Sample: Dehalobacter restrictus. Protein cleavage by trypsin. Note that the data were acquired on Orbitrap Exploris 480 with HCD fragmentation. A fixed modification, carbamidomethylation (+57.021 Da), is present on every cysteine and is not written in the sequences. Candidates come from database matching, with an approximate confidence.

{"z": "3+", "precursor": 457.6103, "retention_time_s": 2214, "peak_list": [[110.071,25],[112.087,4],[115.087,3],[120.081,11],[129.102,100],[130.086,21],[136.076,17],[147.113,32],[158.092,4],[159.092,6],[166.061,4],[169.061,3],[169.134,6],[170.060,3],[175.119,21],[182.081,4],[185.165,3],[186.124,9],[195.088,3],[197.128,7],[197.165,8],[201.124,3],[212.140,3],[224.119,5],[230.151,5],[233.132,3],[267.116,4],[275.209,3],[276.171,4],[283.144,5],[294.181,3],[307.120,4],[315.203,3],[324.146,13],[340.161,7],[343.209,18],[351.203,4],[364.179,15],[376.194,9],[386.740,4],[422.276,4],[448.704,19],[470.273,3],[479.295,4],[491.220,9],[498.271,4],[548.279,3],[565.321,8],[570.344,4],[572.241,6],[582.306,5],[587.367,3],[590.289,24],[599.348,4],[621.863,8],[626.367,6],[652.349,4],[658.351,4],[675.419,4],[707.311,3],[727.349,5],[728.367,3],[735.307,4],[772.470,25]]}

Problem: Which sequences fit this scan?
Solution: KIGDGKPGPVFKK, probability 99%

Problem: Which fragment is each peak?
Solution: 120.08 is Imm-F; 129.10 is y1-18; 130.09 is y1-17; 147.11 is y1; 275.21 is y2; 351.20 is internal-PGPV; 386.74 is y7^2; 422.28 is y3; 479.30 is y9^2; 498.27 is internal-PGPVF; 565.32 is y11^2; 599.35 is b6; 621.86 is y12^2; 626.37 is internal-PGPVFK; 675.42 is y6; 772.47 is y7

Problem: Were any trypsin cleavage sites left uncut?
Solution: Uncut after K1 and K12; total 2.